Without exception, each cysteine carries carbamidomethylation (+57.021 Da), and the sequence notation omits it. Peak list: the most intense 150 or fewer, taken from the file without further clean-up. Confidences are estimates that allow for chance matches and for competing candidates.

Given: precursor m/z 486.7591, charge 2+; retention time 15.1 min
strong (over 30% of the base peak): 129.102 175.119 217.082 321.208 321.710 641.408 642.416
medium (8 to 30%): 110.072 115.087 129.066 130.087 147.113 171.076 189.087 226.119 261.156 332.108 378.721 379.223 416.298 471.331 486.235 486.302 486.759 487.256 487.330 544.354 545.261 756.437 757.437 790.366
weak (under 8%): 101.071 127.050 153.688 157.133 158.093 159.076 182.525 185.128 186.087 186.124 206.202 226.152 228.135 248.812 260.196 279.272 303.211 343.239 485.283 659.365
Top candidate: TDDPQLKR
Estimated confidence: 99%
Lower-ranked matches: none
Mass error: +0.0 ppm; Intensity explained: 58%; Bonds covered: 6 of 7
Fragment ions: 175.119 (y1); 303.211 (y2); 416.298 (y3); 544.354 (y4); 641.408 (y5); 321.208 (y5++); 756.437 (y6); 378.721 (y6++); 217.082 (b2); 332.108 (b3); 158.093 (y1-NH3); 189.087 (a2); 486.759 (parent++); 226.119 (int. PQ); 101.071 (Imm-Q); 321.710 (y5++ M+1); 379.223 (y6++ M+1); 487.256 (parent++ M+1); 642.416 (y5 M+1); 757.437 (y6 M+1)

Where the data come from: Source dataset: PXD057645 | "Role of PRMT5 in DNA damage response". organism=Homo sapiens. The peptides come from proteins digested with trypsin. The mass spectrometer used was Orbitrap Exploris 240, with HCD as the fragmentation method.